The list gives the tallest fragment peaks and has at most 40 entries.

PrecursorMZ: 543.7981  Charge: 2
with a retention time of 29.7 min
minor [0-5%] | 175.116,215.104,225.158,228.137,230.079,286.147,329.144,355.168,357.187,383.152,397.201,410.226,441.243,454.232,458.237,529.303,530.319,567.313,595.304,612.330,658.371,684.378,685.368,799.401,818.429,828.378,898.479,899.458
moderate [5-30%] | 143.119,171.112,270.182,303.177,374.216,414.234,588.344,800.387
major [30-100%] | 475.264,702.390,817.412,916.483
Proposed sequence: GIVDNITAQR
Confidence: 0.99
Mods: none; Calculated mass: 1085.5829 Da; Error: -1.2 ppm; Share of listed intensity explained: 91%; Cleavages seen: 8 of 9; Neutral mass: 1085.582 Da; Order not shown by the fragments: G1-I2
What each peak is: y1 = 175.116, y2 = 303.177, y3 = 374.216, y4 = 475.264, y5 = 588.344, y6 = 702.390, y7 = 817.412, y8 = 916.483, b2 = 171.112, b3 = 270.182, b6 = 612.330, y2-17 = 286.147, y3-17 = 357.187, y4-17 = 458.237, y6-18 = 684.378, y6-17 = 685.368, y7-18 = 799.401, y7-17 = 800.387, y8-18 = 898.479, y8-17 = 899.458, b6-17 = 595.304, a2 = 143.119, internal VD = 215.104, internal DN = 230.079, internal VDN = 329.144, internal ITAQ = 414.234

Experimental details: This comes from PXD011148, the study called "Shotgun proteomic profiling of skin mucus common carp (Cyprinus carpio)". The sample is from Cyprinus carpio. Sample details: material: skin mucus; treatment: Ichthyophthirius multifiliis exposure by cohabitation; time: 1 day post-exposure; group: exposed 1 day. The peptides result from digestion with trypsin. The instrument used was TripleTOF 5600.